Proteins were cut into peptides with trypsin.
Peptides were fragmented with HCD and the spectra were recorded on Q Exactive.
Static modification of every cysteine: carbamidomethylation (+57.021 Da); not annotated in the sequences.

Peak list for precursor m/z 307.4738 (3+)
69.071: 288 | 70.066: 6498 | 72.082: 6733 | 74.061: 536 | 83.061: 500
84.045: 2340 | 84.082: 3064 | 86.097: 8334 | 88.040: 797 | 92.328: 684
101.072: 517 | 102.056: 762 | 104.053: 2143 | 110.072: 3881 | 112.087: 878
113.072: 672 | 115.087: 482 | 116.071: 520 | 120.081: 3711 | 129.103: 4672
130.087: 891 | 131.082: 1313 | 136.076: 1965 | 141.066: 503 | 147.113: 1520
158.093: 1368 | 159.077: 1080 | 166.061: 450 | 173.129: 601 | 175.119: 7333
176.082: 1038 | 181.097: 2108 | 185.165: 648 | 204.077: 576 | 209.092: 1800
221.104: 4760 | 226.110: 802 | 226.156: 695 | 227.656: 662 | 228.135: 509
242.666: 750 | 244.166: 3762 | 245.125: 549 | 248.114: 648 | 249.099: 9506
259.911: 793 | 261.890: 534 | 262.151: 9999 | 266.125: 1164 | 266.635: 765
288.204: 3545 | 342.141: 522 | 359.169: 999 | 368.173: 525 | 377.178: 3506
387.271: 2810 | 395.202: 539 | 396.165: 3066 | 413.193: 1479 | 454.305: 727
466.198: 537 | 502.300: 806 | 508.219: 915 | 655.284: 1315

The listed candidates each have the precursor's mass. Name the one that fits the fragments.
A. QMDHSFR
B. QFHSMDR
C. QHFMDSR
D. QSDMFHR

Option: C; peptide: QHFMDSR.

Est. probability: 0.99
Assigned peaks:
imm Q-NH3 84.045
imm D 88.040
a1 101.072
imm M 104.053
imm H 110.072
imm R-NH3 112.087
imm F 120.081
y1-NH3 158.093
y1 175.119
y2-NH3 245.125
b2-H2O 248.114
b2-NH3 249.099
y2 262.151
b2 266.125
y3-H2O 359.169
y3 377.178
b3-NH3 396.165
b3 413.193
y4 508.219
y5 655.284